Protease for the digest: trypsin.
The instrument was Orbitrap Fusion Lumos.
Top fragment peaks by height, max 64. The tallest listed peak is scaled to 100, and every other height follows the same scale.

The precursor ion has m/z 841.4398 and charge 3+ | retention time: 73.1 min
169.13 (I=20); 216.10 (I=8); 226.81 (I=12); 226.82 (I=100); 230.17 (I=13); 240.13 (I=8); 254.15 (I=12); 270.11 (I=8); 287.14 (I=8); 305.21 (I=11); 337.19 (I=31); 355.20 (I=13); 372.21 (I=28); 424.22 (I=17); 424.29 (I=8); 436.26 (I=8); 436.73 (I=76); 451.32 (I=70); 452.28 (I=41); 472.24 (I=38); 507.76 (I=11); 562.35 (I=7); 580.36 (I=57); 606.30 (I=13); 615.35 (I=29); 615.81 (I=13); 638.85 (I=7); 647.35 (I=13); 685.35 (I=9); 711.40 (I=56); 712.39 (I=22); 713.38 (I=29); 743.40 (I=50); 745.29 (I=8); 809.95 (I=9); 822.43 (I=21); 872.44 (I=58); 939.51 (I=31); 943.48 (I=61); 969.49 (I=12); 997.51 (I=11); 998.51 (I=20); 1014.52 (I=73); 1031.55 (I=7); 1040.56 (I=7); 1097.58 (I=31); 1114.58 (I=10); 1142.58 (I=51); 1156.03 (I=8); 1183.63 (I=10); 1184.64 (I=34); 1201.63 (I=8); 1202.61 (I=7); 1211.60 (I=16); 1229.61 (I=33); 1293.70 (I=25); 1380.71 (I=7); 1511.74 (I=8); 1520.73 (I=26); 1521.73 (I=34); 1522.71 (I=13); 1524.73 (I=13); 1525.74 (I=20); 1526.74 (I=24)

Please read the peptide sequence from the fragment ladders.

The uncharged mass of the precursor at m/z 841.4398 (3+) is 2521.298 Da.

y ions, from the C-terminus, starting at water plus a proton (19.018):
y1 451.32: +432.30 = K(+304.21)
y2 580.36: +129.04 = E
y3 711.40: +131.04 = M
y5 939.51: +228.11 = a mass that would fit D + L/I, or E + V, or M + P
y6 1040.56: +101.05 = T
y7 1097.58: +57.02 = G
y9 1293.70: +196.12 = a mass that would fit P + V
From the last y ion to the intact peptide (MH+): 1228.60 = a gap, left open

The b series is read from the N-terminus and starts from a proton (1.007):
b1 452.28: +451.27 = F with the terminal +304.21
b3 743.40: +291.12 = a mass that would fit Q + Y
b4 872.44: +129.04 = E
b5 943.48: +71.04 = A
b6 1014.52: +71.04 = A
b7 1142.58: +128.06 = Q
b8 1229.61: +87.03 = S

That gives (+304.21)-F[291.12]EAAQS[196.12]GT[228.11]MEK(+304.21); these steps do not settle the rest.

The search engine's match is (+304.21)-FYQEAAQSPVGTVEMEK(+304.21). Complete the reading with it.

- YQ: calculated 291.122, observed 291.12
- PV: calculated 196.121, observed 196.12
- VE: calculated 228.111, observed 228.11
Peptide mass: 2521.302 Da (calculated).

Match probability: 99%
Matched peaks: {"y1": 451.32, "y2": 580.36, "y3": 711.40, "y5": 939.51, "y6": 1040.56, "y7": 1097.58, "y9": 1293.70, "y9++": 647.35, "b1": 452.28, "b3": 743.40, "b4": 872.44, "b5": 943.48, "b6": 1014.52, "b7": 1142.58, "b8": 1229.61, "y2-H2O": 562.35, "y4-H2O": 822.43, "b8-H2O": 1211.60, "a1": 424.29, "a7": 1114.58, "QS internal": 216.10, "PVG internal": 254.15, "AQS internal": 287.14, "PVGT internal": 355.20, "whole tag": 305.21}